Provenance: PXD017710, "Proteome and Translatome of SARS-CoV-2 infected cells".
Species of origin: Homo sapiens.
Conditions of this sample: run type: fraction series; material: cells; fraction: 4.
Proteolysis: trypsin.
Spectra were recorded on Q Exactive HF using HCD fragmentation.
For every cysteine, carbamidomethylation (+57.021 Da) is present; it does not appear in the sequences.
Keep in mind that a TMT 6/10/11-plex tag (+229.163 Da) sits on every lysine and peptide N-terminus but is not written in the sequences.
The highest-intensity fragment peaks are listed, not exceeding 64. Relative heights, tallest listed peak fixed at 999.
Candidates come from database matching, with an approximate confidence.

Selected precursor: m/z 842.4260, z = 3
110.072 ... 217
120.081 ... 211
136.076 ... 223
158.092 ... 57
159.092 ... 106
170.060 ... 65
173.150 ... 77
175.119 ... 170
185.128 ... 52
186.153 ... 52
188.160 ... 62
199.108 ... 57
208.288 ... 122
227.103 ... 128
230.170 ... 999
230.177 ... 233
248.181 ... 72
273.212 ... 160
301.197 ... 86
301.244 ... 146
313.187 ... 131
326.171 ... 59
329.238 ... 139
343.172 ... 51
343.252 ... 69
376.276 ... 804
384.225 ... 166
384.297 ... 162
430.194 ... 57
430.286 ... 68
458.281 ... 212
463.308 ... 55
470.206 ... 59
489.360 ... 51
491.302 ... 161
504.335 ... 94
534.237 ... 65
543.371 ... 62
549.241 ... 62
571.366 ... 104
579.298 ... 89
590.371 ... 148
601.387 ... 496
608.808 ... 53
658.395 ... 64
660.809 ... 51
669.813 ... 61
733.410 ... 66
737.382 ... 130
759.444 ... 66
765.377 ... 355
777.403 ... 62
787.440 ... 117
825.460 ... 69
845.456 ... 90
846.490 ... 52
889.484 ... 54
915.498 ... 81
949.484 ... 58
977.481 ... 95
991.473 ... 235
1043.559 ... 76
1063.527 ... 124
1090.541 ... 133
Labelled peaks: y1 +K 376.276; y2 +Q 504.335; y3 +P 601.387; y3++ 301.197; b3 +YEG 579.298; b4 +W 765.377; b6 +PE 991.473; b7 +V 1090.541; a4 737.382; int(PEV) 326.171; int(EGWP) 470.206; immonium Y 136.076; immonium W 159.092; intact tag 230.170
Putative peptide: YEGWPEVVEM[Oxidation]EGCIPQK, strong, 90%
Modifications: oxidation on M10
Elemental formula: C107[13C]8H175N23[15N]2O34S2
Calculated mass: 2524.2384 Da
Bonds covered: 7 of 16
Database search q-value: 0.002
Species: Homo sapiens
Observed mass: 2524.256 Da